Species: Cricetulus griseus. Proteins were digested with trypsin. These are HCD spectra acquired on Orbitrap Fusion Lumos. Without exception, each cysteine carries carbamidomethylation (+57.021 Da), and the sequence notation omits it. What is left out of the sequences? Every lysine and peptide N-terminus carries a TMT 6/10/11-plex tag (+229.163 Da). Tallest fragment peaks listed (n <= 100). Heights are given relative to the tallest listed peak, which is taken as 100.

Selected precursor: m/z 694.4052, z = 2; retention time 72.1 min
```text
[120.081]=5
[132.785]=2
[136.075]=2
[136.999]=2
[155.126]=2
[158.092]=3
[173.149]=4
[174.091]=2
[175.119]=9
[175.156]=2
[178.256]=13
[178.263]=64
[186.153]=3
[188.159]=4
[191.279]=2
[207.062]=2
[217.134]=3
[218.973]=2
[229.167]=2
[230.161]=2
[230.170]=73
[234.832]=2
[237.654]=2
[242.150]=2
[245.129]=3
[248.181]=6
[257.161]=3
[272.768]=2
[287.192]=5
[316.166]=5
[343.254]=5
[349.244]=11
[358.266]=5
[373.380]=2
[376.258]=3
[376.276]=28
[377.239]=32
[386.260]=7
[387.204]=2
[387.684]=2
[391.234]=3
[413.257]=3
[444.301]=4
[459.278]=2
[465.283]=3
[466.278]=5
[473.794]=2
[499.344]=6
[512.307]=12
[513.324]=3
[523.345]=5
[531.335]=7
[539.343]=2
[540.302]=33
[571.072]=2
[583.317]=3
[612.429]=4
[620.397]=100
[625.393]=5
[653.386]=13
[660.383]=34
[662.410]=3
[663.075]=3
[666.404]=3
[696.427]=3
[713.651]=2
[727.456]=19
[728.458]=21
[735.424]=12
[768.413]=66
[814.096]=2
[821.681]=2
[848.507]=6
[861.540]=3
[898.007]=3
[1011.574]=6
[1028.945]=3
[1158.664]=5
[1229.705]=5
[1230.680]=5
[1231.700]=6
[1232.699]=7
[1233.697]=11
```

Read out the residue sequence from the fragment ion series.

The precursor ion (m/z 694.4052, charge 2+) has a neutral mass of 1386.796 Da.

Reading the y ions from the C-terminus, with water plus a proton (19.018) as the start:
y1 376.276: +357.258 = K(+229.16)
y2 523.345: +147.069 = F
y3 620.397: +97.052 = P
y4 735.424: +115.027 = D
y5 848.507: +113.083 = L/I
y6 1011.574: +163.067 = Y
Whole peptide (MH+) minus the last y ion: 376.23 = F with the terminal +229.16

b-ion ladder, read starting at the N-terminus, from a single proton (1.007):
b1 377.239: +376.232 = F with the terminal +229.16
b2 540.302: +163.063 = Y
b3 653.386: +113.084 = L/I
b4 768.413: +115.027 = D
Last b ion to MH+ minus water: 601.38 = residues not identified by this step

Matched to FYIDPFK, 1386.795 Da calc. The masses do not tell L from I, so that choice is not read from the ladders.

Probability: 99%
Explained peaks: 376.28 y(1) +K, 523.35 y(2) +F, 620.40 y(3) +P, 735.42 y(4) +D, 848.51 y(5) +I, 1011.57 y(6) +Y, 377.24 b(1) +F, 540.30 b(2) +Y, 653.39 b(3) +I, 768.41 b(4) +D, 358.27 y(1)-H2O, 349.24 a(1), 512.31 a(2), 625.39 a(3), 217.13 internal PF-CO, 245.13 internal PF, 120.08 imm(F), 136.08 imm(Y), 230.17 tag ion